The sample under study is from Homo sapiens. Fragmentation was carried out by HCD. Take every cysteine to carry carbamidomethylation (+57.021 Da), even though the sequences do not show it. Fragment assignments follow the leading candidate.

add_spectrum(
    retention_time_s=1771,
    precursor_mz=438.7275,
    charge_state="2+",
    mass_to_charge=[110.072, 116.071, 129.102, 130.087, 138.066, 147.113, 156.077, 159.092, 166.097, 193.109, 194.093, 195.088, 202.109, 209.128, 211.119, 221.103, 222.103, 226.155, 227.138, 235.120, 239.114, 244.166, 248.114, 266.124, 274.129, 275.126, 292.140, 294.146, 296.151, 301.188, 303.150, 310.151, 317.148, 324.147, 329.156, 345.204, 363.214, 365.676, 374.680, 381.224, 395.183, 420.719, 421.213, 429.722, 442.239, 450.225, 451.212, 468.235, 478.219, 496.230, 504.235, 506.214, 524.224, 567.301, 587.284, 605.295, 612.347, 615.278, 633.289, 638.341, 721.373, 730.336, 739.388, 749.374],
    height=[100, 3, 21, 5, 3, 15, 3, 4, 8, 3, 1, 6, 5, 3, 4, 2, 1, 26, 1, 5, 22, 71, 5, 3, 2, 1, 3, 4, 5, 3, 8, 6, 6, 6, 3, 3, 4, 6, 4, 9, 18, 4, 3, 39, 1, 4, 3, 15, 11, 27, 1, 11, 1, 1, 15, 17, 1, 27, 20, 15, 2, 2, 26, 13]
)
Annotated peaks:
110.072 → H immonium
129.102 → y_1-H2O+
130.087 → y_1-NH3+
147.113 → y_1+
159.092 → W immonium
211.119 → a_2+
221.103 → b_2-H2O+
226.155 → y_2-H2O+
227.138 → y_2-NH3+
235.120 → int. HP
239.114 → b_2+
244.166 → y_2+
292.140 → b_3-H2O+
296.151 → int. WH-CO
310.151 → b_3+
317.148 → b_5++
324.147 → int. WH
363.214 → y_3-H2O+
365.676 → b_6++
381.224 → y_3+
395.183 → int. AWH
429.722 → precursor-H2O++
468.235 → a_4+
478.219 → b_4-H2O+
496.230 → b_4+
567.301 → y_4+
605.295 → a_5+
615.278 → b_5-H2O+
633.289 → b_5+
638.341 → y_5+
721.373 → y_6-H2O+
730.336 → b_6+
739.388 → y_6+
ID: HTAWHPK (99%)
Elemental formula: C41H57N13O9; Theoretical neutral mass: 875.4402 Da; Error: +0.3 ppm; Matched intensity: 80%; Backbone bonds with an ion: 6 of 6; Protein: Serine/threonine-protein phosphatase 2A 55 kDa regulatory subunit B alpha isoform (PPP2R2A, P63151); Residues: 421-427; Species: Homo sapiens; Order not shown by the fragments: none